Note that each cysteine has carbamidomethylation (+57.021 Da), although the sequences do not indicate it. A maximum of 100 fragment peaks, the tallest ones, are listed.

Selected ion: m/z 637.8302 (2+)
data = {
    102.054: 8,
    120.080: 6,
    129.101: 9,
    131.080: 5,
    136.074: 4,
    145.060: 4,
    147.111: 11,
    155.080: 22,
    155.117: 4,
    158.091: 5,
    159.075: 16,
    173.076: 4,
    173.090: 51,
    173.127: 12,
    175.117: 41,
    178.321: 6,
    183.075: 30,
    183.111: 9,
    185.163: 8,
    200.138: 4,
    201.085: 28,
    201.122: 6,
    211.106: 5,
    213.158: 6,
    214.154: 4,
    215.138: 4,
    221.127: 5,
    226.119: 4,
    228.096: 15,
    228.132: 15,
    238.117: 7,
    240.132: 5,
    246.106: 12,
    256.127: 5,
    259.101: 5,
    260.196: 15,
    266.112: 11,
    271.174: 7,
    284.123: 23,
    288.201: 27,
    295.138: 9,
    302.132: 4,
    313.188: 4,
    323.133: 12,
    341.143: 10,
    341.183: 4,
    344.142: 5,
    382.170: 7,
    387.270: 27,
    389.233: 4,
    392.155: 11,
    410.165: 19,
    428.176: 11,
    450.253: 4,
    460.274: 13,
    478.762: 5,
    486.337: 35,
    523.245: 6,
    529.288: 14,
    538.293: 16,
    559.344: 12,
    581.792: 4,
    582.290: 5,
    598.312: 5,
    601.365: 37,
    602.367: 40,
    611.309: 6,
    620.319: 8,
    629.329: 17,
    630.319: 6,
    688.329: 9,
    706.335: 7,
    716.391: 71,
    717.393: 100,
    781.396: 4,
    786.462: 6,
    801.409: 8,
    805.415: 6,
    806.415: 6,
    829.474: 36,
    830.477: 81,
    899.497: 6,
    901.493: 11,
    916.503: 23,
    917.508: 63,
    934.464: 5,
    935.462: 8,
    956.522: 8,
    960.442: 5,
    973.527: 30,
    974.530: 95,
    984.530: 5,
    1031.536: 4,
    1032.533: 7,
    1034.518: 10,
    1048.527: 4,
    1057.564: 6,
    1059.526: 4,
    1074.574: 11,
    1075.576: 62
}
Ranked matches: {"EATGSLDDVVLR": 0.99}
Chemical formula: C53H91N15O21 | Calculated mass: 1273.6514 Da | Precursor mass error: -4.3 ppm | Share of listed intensity explained: 36% | Cleavages seen: 10 of 11 | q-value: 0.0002 | Neutral mass: 1273.646 Da
Interpreted peaks: 102.054 = a1, 158.091 = y1-NH3, 173.090 = a2, 175.117 = y1, 183.075 = b2-H2O, 201.085 = b2, 228.096 = TGS-H2O internal, 246.106 = TGS internal, 271.174 = y2-NH3, 284.123 = b3-H2O, 288.201 = y2, 302.132 = b3, 341.143 = b4-H2O, 344.142 = LDD internal, 387.270 = y3, 428.176 = b5-H2O, 486.337 = y4, 601.365 = y5, 716.391 = y6, 829.474 = y7, 916.503 = y8, 973.527 = y9, 1074.574 = y10

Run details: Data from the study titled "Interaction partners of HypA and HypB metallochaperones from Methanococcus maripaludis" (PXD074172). Material from Methanococcus maripaludis was analysed. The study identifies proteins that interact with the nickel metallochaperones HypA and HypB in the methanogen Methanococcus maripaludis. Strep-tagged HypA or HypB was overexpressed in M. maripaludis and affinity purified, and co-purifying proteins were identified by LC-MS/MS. Strep-tagged bait proteins purified on Strep-Tactin resin; bait-containing fractions combined and processed (some as gel bands); LC-MS/MS on Orbitrap Fusion Lumos. Recorded for this sample: material: Strep-Tactin affinity-purified protein complexes. The peptides come from proteins digested with trypsin. Run on Orbitrap Fusion Lumos.